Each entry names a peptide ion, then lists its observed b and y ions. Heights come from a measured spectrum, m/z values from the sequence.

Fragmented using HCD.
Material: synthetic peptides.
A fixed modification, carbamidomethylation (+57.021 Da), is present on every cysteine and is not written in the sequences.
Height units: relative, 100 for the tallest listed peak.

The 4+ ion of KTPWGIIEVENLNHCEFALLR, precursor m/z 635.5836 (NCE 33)
1. 683.388: 100 <b6>
2. 807.906: 82 <y13 2+>
3. 758.372: 77 <y12 2+>
4. 872.428: 76 <y14 2+>
5. 693.851: 56 <y11 2+>
6. 570.303: 45 <b5>
7. 925.514: 38 <b8>
8. 908.466: 36 <y7>
9. 175.119: 33 <y1>
10. 796.472: 29 <b7>
11. 580.287: 29 <y9 2+>
12. 523.266: 28 <y8 2+>
13. 472.324: 26 <y4>
14. 928.970: 23 <y15 2+>
15. 1045.525: 22 <y8>
16. 619.393: 22 <y5>
17. 1159.568: 21 <y9>
18. 748.435: 18 <y6>
19. 636.830: 18 <y10 2+>
20. 401.287: 18 <y3>
21. 288.203: 15 <y2>
22. 230.150: 7 <b2>
23. 1024.583: 6 <b9>
24. 513.282: 5 <b4>
25. 1272.652: 4 <y10>
26. 1386.695: 4 <y11>
27. 398.739: 4 <b7 2+>
28. 751.377: 3 <b19 3+>
29. 463.261: 3 <b8 2+>
30. 676.351: 2 <y17 3+>
31. 1153.625: 2 <b10>
32. 512.795: 2 <b9 2+>
33. 201.147: 2 <y3 2+>

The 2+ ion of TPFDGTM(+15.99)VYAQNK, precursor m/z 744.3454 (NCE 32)
1. 460.251: 100 <y4>
2. 693.822: 97 <y12 2+>
3. 261.156: 91 <y2>
4. 623.315: 90 <y5>
5. 199.108: 80 <b2>
6. 1142.515: 76 <y10>
7. 1027.488: 61 <y9>
8. 1289.583: 57 <y11>
9. 461.203: 51 <b4>
10. 722.383: 43 <y6>
11. 346.176: 40 <b3>
12. 389.214: 36 <y3>
13. 865.376: 33 <b8>
14. 147.113: 30 <y1>
15. 869.419: 26 <y7>
16. 766.308: 17 <b7>
17. 518.225: 16 <b5>
18. 970.466: 13 <y8>
19. 619.272: 11 <b6>
20. 645.295: 8 <y11 2+>
21. 1099.476: 8 <b10>
22. 1227.535: 4 <b11>
23. 1386.636: 3 <y12>
24. 571.761: 3 <y10 2+>

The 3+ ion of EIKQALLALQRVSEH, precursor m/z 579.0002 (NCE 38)
1. 156.077: 100 <y1>
2. 939.501: 23 <y8>
3. 526.796: 13 <y9 2+>
4. 868.464: 13 <y7>
5. 1052.585: 12 <y9>
6. 470.254: 12 <y8 2+>
7. 755.379: 11 <y6>
8. 618.857: 10 <y11 2+>
9. 372.151: 9 <y3>
10. 583.338: 7 <y10 2+>
11. 434.735: 6 <y7 2+>
12. 285.119: 6 <y2>
13. 1165.669: 6 <y10>
14. 627.321: 5 <y5>
15. 682.886: 4 <y12 2+>
16. 1236.706: 4 <y11>
17. 746.933: 4 <y13 2+>
18. 471.220: 3 <y4>
19. 499.287: 3 <b4>
20. 243.134: 3 <b2>
21. 570.325: 2 <b5>
22. 378.193: 2 <y6 2+>
23. 1364.765: 1 <y12>
24. 867.530: 1 <b8>
25. 342.208: 1 <b6 2+>
26. 796.493: 1 <b7>
27. 285.666: 1 <b5 2+>

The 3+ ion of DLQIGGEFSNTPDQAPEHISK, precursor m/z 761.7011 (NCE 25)
1. 907.421: 100 <y17 2+>
2. 357.177: 74 <b3>
3. 963.963: 54 <y18 2+>
4. 229.118: 35 <b2>
5. 1121.559: 31 <y10>
6. 710.383: 19 <y6>
7. 878.910: 17 <y16 2+>
8. 470.261: 14 <b4>
9. 785.878: 14 <y14 2+>
10. 561.283: 12 <y10 2+>
11. 147.113: 11 <y1>
12. 712.344: 10 <y13 2+>
13. 1027.993: 10 <y19 2+>
14. 234.145: 8 <y2>
15. 781.420: 8 <y7>
16. 909.479: 7 <y8>
17. 527.282: 6 <b5>
18. 347.229: 6 <y3>
19. 355.695: 3 <y6 2+>

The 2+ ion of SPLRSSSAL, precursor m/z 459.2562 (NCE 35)
1. 132.102: 100 <y1>
2. 715.373: 84 <b7>
3. 786.410: 80 <b8>
4. 733.420: 39 <y7>
5. 628.341: 29 <b6>
6. 203.139: 26 <y2>
7. 620.336: 18 <y6>
8. 454.277: 15 <b4>
9. 185.092: 12 <b2>
10. 830.473: 10 <y8>
11. 415.740: 9 <y8 2+>
12. 541.309: 9 <b5>
13. 314.674: 8 <b6 2+>
14. 358.190: 5 <b7 2+>
15. 271.158: 4 <b5 2+>
16. 298.176: 3 <b3>
17. 393.709: 2 <b8 2+>
18. 227.642: 1 <b4 2+>
19. 290.171: 1 <y3>

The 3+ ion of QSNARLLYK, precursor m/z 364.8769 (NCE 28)
1. 147.113: 100 <y1>
2. 310.176: 78 <y2>
3. 482.782: 67 <y8 2+>
4. 382.245: 52 <y6 2+>
5. 439.266: 36 <y7 2+>
6. 473.759: 26 <b8 2+>
7. 423.260: 20 <y3>
8. 346.726: 13 <y5 2+>
9. 536.344: 9 <y4>

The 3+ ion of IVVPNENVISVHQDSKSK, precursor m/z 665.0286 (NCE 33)
1. 213.160: 100 <b2>
2. 841.429: 61 <y15 2+>
3. 1015.517: 26 <y9>
4. 1128.601: 22 <y10>
5. 829.416: 20 <y7>
6. 890.963: 15 <y16 2+>
7. 147.113: 13 <y1>
8. 792.902: 13 <y14 2+>
9. 692.357: 12 <y6>
10. 234.145: 10 <y2>
11. 449.272: 10 <y4>
12. 735.881: 8 <y13 2+>
13. 928.485: 8 <y8>
14. 564.299: 7 <y5>
15. 671.360: 5 <y12 2+>
16. 415.212: 3 <y7 2+>
17. 312.228: 3 <b3>
18. 564.804: 3 <y10 2+>
19. 508.262: 3 <y9 2+>
20. 1341.712: 3 <y12>
21. 1227.669: 2 <y11>
22. 614.338: 2 <y11 2+>

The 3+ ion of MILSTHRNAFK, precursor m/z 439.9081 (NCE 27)
1. 537.296: 100 <y9 2+>
2. 593.838: 36 <y10 2+>
3. 480.754: 21 <y8 2+>
4. 245.132: 10 <b2>
5. 437.238: 6 <y7 2+>
6. 147.113: 5 <y1>
7. 960.501: 4 <y8>
8. 386.714: 3 <y6 2+>
9. 772.421: 3 <y6>
10. 294.181: 2 <y2>
11. 873.469: 2 <y7>
12. 635.362: 1 <y5>
13. 479.261: 1 <y4>
14. 512.771: 1 <b9 2+>
15. 365.218: 1 <y3>
16. 358.216: 1 <b3>
17. 420.231: 1 <b7 2+>
18. 586.306: 1 <b10 2+>

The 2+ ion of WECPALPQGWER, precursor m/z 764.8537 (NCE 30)
1. 772.374: 100 <y6>
2. 1053.548: 86 <y9>
3. 316.129: 33 <b2>
4. 476.160: 28 <b3>
5. 1213.578: 22 <y10>
6. 607.293: 19 <y10 2+>
7. 885.458: 12 <y7>
8. 527.277: 9 <y9 2+>
9. 956.495: 9 <y8>
10. 757.334: 8 <b6>
11. 175.119: 5 <y1>
12. 1342.621: 5 <y11>
13. 547.262: 4 <y4>
14. 386.690: 4 <y6 2+>
15. 644.250: 2 <b5>
16. 304.162: 2 <y2>
17. 675.321: 1 <y5>

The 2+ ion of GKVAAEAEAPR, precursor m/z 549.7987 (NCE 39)
1. 814.405: 100 <y8>
2. 186.124: 65 <b2>
3. 913.474: 58 <y9>
4. 743.368: 56 <y7>
5. 543.289: 31 <y5>
6. 672.331: 26 <y6>
7. 285.192: 25 <b3>
8. 343.209: 19 <y3>
9. 175.119: 11 <y1>
10. 272.172: 10 <y2>
11. 356.229: 9 <b4>
12. 472.251: 5 <y4>

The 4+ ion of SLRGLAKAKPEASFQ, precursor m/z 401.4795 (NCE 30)
1. 655.383: 100 <b13 2+>
2. 598.367: 36 <b6>
3. 611.867: 28 <b12 2+>
4. 147.076: 28 <y1>
5. 437.258: 17 <b13 3+>
6. 576.348: 16 <b11 2+>
7. 399.253: 15 <b8 2+>
8. 527.330: 14 <b5>
9. 408.247: 13 <b12 3+>
10. 925.594: 11 <b9>
11. 463.301: 11 <b9 2+>
12. 726.462: 8 <b7>
13. 728.917: 6 <b14 2+>
14. 797.499: 6 <b8>
15. 511.827: 5 <b10 2+>
16. 357.224: 5 <b3>
17. 363.735: 5 <b7 2+>
18. 486.281: 3 <b14 3+>
19. 414.246: 2 <b4>
20. 384.568: 2 <b11 3+>

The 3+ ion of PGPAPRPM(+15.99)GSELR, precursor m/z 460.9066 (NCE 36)
1. 288.203: 100 <y2>
2. 529.774: 56 <y9 2+>
3. 155.081: 54 <b2>
4. 175.119: 48 <y1>
5. 642.330: 43 <y12 2+>
6. 565.293: 26 <y10 2+>
7. 613.819: 19 <y11 2+>
8. 805.387: 10 <y7>
9. 561.299: 10 <y5>
10. 252.134: 6 <b3>
11. 403.197: 5 <y7 2+>
12. 708.334: 5 <y6>
13. 323.171: 3 <b4>
14. 417.246: 3 <y3>
15. 481.248: 2 <y8 2+>
16. 420.224: 2 <b5>